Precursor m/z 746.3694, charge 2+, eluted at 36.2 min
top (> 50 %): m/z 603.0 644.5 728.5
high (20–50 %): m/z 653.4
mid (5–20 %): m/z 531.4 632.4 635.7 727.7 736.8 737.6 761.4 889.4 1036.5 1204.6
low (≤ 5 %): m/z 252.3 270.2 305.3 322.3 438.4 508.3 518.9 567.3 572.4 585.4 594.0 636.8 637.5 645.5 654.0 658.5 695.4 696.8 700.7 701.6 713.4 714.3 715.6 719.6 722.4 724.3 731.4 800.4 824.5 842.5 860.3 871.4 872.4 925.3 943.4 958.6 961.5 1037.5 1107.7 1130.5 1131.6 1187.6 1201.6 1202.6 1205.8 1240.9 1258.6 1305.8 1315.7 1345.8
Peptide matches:
* VSTPAFQETPEASK	0.99
Mods: none; Formula: C65H102N16O24; Backbone bonds with an ion: 10 of 13; From protein: Acetolactate synthase small subunit (ilvN, A0A0P0FLU4)
Peak labels:
* 305.3 = y3
* 518.9 = y9²⁺
* 531.4 = y5
* 585.4 = b6-H2O
* 594.0 = y11-H2O²⁺
* 603.0 = y11²⁺
* 632.4 = y6
* 644.5 = y12-H2O²⁺
* 653.4 = y12²⁺
* 696.8 = y13²⁺
* 713.4 = b7-H2O
* 731.4 = b7
* 737.6 = precursor-H2O²⁺
* 761.4 = y7
* 860.3 = b8
* 871.4 = y8-H2O
* 872.4 = y8-NH3
* 889.4 = y8
* 943.4 = b9-H2O
* 961.5 = b9
* 1036.5 = y9
* 1037.5 = y9 iso1
* 1204.6 = y11
* 1205.8 = y11 iso1
* 1258.6 = b12

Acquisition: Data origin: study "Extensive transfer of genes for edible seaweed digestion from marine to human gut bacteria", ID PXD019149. The sample was prepared from Bacteroides thetaiotaomicron. The sample: strain: 3731. Enzyme: trypsin. How were the spectra acquired? On LTQ Orbitrap Classic, using CID. MS2 resolution: low (0.5 m/z tolerance).